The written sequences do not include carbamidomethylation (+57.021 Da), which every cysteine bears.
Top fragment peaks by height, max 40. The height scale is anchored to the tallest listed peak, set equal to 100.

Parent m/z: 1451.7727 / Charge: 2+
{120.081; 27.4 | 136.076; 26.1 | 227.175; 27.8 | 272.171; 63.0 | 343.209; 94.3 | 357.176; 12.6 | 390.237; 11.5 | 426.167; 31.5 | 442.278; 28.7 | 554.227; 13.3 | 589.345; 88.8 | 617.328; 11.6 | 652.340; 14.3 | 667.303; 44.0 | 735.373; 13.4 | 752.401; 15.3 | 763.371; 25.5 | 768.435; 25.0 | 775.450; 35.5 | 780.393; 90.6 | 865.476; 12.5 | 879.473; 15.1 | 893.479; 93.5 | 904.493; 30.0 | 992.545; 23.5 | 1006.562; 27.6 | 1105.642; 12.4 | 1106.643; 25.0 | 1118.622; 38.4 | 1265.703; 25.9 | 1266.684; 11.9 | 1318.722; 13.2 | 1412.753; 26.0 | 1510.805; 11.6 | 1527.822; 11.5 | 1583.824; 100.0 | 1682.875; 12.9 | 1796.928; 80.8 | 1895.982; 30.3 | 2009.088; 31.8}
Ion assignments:
ion	m/z
y2	272.17
y3	343.21
y4	442.28
y5	589.35
y7	775.45
y8	904.49
y10	1118.62
y11	1265.70
y12	1412.75
y14	1583.82
y15	1682.88
y16	1796.93
y17	1895.98
y18	2009.09
b2	227.18
b3	390.24
b5	652.34
b6	780.39
b7	893.48
b8	1006.56
b9	1105.64
b11	1318.72
b6-NH3	763.37
a6	752.40
a7	865.48
int DQI	357.18
int YFD	426.17
int YFDQ	554.23
imm F	120.08
imm Y	136.08
b9 13C	1106.64
Candidate: IIYFDQILVNVGNFFTLESVFVAPR picked at isotope +1
ID confidence: 90%
Source protein: Cerebellin-4 (CBLN4, Q9NTU7)
Protein positions: 92-116
Protein's organism: Homo sapiens
Observed mass: 2901.531 Da (M+1 peak)
Order not fixed by the main ion series: F4-D5, G12-N13, T16-L17, S19-V20, P24-R25

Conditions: The sample analysed here came from Homo sapiens. Proteins were subjected to digestion with trypsin. The spectra were recorded with HCD fragmentation.